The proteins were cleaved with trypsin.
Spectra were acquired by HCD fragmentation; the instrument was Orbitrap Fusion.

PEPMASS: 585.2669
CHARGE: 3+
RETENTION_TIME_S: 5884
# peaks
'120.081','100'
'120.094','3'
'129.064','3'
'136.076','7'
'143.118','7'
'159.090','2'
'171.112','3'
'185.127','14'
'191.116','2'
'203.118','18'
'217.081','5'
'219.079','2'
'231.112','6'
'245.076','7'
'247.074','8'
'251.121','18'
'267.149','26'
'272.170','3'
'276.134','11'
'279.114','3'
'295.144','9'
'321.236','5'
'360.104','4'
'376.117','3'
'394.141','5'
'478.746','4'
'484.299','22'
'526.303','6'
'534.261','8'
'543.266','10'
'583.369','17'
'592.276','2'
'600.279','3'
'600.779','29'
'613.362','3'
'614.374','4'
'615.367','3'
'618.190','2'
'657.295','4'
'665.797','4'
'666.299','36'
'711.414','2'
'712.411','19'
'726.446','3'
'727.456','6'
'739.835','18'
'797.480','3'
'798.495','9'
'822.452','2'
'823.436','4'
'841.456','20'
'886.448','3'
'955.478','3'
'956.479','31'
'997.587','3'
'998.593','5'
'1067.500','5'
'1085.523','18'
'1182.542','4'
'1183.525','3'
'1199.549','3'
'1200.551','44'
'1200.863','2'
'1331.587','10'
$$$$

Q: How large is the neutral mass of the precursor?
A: From (m/z − 1.00728) × 3 we get 1752.779 Da.

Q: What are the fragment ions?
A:
| m/z | ion |
|---|---|
| 185.127 | y1 |
| 321.236 | y2 |
| 484.299 | y3 |
| 583.369 | y4 |
| 712.411 | y5 |
| 841.456 | y6 |
| 956.479 | y7 |
| 478.746 | y7++ |
| 1085.523 | y8 |
| 543.266 | y8++ |
| 1200.551 | y9 |
| 600.779 | y9++ |
| 1331.587 | y10 |
| 666.299 | y10++ |
| 739.835 | y11++ |
| 129.064 | b2 |
| 276.134 | b3 |
| 823.436 | y6-H2O |
| 534.261 | y8-H2O++ |
| 1182.542 | y9-H2O |
| 1183.525 | y9-NH3 |
| 657.295 | y10-H2O++ |
| 217.081 | DE-CO internal |
| 219.079 | MD-CO internal |
| 245.076 | DE internal |
| 247.074 | MD internal |
| 251.121 | FM-CO internal |
| 267.149 | FF-CO internal |
| 279.114 | FM internal |
| 295.144 | FF internal |
| 360.104 | DED internal |
| 376.117 | MDE internal |
| 394.141 | FMD internal |
| 120.081 | F immonium |
| 136.076 | Y immonium |

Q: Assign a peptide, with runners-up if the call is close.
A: GAFFMDEDEEVYK[Label:13C(6)15N(2)]R[Label:13C(6)15N(4)], 0.99

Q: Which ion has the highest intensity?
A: What appears at m/z 120.081 is F immonium, namely the immonium ion of phenylalanine.